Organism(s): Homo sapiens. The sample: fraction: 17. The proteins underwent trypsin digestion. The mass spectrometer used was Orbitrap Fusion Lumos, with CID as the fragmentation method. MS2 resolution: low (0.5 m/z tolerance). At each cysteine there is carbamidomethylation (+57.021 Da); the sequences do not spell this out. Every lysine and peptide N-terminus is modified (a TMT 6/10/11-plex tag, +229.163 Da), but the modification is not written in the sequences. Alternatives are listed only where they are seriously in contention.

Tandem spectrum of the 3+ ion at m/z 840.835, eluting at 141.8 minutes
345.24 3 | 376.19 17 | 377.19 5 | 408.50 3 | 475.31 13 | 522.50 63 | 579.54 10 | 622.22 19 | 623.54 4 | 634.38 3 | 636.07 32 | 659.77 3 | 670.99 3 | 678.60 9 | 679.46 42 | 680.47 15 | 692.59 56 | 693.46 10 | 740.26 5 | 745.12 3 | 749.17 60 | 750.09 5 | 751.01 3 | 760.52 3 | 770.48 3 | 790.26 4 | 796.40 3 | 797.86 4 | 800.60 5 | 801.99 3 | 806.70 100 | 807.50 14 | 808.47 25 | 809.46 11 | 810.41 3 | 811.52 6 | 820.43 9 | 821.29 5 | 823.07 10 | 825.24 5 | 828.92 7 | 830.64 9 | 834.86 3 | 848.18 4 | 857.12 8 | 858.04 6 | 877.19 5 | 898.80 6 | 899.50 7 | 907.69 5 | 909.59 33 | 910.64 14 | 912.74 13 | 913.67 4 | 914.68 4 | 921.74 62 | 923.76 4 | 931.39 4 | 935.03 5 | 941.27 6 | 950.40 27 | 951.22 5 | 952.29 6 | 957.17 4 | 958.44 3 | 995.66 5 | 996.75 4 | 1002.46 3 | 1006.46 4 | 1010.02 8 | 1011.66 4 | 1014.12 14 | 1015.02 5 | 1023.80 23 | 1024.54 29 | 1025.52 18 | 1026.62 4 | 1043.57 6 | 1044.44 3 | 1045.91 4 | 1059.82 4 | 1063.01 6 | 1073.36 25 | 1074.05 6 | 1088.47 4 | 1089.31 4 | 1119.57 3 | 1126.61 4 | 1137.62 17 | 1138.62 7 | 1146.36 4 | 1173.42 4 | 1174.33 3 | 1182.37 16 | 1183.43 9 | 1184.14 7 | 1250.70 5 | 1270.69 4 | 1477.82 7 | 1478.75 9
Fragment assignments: 806.70 [b10++], 522.50 [b5++], 921.74 [b12++], 749.17 [b9++], 692.59 [b8++], 679.46 [y4], 909.59 [y6], 636.07 [b7++], 1024.54 [y7], 950.40 [b13++], 1073.36 [b15++], 808.47 [y5], 1023.80 [b14++], 1025.52 [y7 M+1], 1137.62 [y8], 376.19 [y1], 680.47 [y4 M+1], 912.74 [b12-H2O++], 475.31 [y2], 809.46 [y5 M+1], 579.54 [b6++], 857.12 [b11++], 1138.62 [y8 M+1], 1477.82 [y11], 1043.57 [b5], 1250.70 [y9], 377.19 [y1 M+1], 1270.69 [b7], 1044.44 [b5 M+1], 345.24 [b1]
Leading candidate: DLKLDNLLLDTEGFVK (99%)
Mods: only the fixed ones
Elemental formula: C107[13C]12H197N22[15N]3O33
Calculated monoisotopic mass: 2519.4819 Da
Explained intensity: 65%
Bond coverage: 12 of 15
Protein: Serine/threonine-protein kinase N2 (PKN2, Q16513)
Position in protein: 782-797
Organism: Homo sapiens
Observed mass: 2519.483 Da